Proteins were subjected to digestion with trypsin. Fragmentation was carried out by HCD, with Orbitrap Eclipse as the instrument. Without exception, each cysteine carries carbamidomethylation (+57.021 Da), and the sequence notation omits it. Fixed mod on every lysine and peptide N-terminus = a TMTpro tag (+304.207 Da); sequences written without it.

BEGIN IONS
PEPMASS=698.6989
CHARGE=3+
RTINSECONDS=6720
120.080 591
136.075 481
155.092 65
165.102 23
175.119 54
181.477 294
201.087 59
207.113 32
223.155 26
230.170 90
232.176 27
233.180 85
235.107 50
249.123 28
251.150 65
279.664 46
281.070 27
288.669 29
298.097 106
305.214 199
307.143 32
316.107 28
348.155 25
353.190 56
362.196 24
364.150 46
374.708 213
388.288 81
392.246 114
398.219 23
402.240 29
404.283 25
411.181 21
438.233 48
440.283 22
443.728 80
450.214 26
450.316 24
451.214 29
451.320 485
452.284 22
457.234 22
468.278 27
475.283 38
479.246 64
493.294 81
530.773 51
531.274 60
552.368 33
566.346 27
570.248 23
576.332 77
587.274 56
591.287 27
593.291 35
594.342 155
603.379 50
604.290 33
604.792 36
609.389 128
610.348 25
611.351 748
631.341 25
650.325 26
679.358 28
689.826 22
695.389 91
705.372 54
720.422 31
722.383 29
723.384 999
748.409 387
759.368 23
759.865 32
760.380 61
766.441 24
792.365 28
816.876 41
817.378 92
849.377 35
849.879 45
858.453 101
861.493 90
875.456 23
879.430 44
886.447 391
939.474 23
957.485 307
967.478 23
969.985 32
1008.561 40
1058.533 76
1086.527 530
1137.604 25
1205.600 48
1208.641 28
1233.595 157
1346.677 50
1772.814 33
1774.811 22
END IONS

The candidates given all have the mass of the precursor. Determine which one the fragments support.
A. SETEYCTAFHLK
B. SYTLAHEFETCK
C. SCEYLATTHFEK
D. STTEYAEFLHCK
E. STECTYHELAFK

Chosen: D (STTEYAEFLHCK). Matches among the b and y ions: 2 for A, 3 for B, 4 for C, 17 for D and 3 for E.

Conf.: 99%
Interpreted peaks: 120.080 = imm(F), 136.075 = imm(Y), 201.087 = int AE, 207.113 = int YA-28, 223.155 = int LH-28, 235.107 = int YA, 251.150 = int LH, 298.097 = int HC, 305.214 = tag ion, 348.155 = int AEF, 364.150 = int EYA, 374.708 = y3^2+, 392.246 = b1, 398.219 = int FLH, 411.181 = int LHC, 451.320 = y1, 475.283 = b2-18, 493.294 = b2, 566.346 = a3, 576.332 = b3-18, 594.342 = b3, 611.351 = y2, 695.389 = a4, 705.372 = b4-18, 723.384 = b4, 748.409 = y3, 858.453 = a5, 861.493 = y4, 886.447 = b5, 939.474 = b6-18, 957.485 = b6, 1008.561 = y5, 1058.533 = a7, 1086.527 = b7, 1137.604 = y6, 1205.600 = a8, 1208.641 = y7, 1233.595 = b8, 1346.677 = b9